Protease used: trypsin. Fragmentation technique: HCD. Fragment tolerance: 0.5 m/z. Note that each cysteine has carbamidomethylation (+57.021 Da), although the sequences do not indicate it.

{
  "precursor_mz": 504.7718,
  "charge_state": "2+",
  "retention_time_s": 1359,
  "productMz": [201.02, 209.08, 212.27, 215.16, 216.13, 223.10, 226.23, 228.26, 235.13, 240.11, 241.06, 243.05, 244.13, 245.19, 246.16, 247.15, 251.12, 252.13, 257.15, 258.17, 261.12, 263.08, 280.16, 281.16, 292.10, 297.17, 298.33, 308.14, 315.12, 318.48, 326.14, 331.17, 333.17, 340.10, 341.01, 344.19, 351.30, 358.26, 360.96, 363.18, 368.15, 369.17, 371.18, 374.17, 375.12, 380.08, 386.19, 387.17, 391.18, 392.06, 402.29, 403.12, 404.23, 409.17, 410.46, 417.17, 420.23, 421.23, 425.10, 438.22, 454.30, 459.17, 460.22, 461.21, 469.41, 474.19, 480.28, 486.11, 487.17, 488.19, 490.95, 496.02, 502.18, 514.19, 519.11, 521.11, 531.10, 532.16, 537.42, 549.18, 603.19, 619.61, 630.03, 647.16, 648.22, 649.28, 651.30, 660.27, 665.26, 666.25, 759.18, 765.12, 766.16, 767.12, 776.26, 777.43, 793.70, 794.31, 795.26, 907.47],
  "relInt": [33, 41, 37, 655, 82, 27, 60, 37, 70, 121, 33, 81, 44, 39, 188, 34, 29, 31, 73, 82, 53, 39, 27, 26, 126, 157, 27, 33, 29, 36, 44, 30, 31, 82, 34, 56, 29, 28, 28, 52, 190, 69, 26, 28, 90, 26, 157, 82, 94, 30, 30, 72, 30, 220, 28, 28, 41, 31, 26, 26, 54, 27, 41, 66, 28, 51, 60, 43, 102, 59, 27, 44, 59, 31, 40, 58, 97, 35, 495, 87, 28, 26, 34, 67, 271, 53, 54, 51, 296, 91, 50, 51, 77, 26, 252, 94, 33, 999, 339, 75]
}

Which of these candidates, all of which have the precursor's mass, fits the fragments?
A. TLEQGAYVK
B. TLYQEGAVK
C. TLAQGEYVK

(A)
Count the b and y ions that match: 12 for A, 7 for B and 7 for C.

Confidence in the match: 0.99
Ions assigned:
m/z 794.31: y(7)
m/z 215.16: b(2)
m/z 537.42: y(5)
m/z 795.26: y(7) 13C
m/z 665.26: y(6)
m/z 648.22: y(6)-NH3
m/z 776.26: y(7)-H2O
m/z 409.17: y(3)
m/z 246.16: y(2)
m/z 391.18: y(3)-H2O
m/z 777.43: y(7)-H2O 13C
m/z 666.25: y(6) 13C
m/z 907.47: y(8)
m/z 480.28: y(4)
m/z 344.19: b(3)
m/z 649.28: y(6)-NH3 13C
m/z 326.14: b(3)-H2O
m/z 392.06: y(3)-H2O 13C